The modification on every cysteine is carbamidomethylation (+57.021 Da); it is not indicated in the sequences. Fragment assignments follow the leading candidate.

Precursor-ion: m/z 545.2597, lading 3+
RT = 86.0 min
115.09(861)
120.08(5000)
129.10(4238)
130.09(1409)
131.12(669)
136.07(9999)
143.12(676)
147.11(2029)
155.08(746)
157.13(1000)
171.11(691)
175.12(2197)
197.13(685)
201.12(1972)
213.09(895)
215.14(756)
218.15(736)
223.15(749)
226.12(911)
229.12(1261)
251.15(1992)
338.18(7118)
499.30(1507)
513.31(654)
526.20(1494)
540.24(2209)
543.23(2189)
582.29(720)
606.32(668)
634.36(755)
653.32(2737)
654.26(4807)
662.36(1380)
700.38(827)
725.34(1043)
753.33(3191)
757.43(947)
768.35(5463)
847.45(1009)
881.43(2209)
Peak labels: 175.12 y1, 338.18 y2, 540.24 y4, 653.32 y5, 768.35 y6, 881.43 y7, 251.15 b2, 526.20 b4, 654.26 b5, 753.33 b6, 223.15 a2, 725.34 a6, 201.12 internal IS, 229.12 internal ID, 136.07 imm Y
Assignment: HLCDQVIDISDYR (high)
Modifications: only the fixed ones
Formula: C69H108N20O24S
Theoretical neutral mass: 1632.7566 Da
Matched intensity: 60%
Bonds covered: 9 of 12
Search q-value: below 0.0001
Protein match: Nucleolar protein 58 (NOP58, A0A671Z2C6)
Position in protein: 257-269
Taxon: Sparus aurata
Observed mass: 1632.757 Da
Order not shown by the fragments: H1-L2, C3-D4, S10-D11

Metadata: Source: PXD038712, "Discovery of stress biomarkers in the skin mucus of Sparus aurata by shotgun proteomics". The sample was sourced from Sparus aurata. Sample details: material: skin mucus; treatment: hypoxia. Peptides were generated by digestion with trypsin. The mass spectrometer was Q Exactive.